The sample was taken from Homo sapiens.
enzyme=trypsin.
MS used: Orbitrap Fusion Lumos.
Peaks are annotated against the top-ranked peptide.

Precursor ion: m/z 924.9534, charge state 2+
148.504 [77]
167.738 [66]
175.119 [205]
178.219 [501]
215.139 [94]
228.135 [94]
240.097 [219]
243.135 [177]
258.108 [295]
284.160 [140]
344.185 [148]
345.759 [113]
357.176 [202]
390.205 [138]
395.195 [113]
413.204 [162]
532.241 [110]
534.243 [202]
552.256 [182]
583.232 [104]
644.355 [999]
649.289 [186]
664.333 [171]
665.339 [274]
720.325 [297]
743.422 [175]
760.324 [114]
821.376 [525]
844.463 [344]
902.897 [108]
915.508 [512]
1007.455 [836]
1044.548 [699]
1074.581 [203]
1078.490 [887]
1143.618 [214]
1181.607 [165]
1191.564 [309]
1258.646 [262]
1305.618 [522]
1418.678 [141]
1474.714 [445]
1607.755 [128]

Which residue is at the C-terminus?
R (arginine).

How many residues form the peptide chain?
The peptide is 17 residues long.

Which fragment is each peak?
y1 +R at 175.119, y5 at 644.355, y6 +V at 743.422, y7 +T at 844.463, y8 +A at 915.508, y9 +E at 1044.548, y10 +V at 1143.618, y11 +D at 1258.646, y13 +SE at 1474.714, b3-18 at 258.108, b4-18 at 357.176

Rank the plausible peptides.
#1 SSTVSEDVEATVPMLQR - high, 99%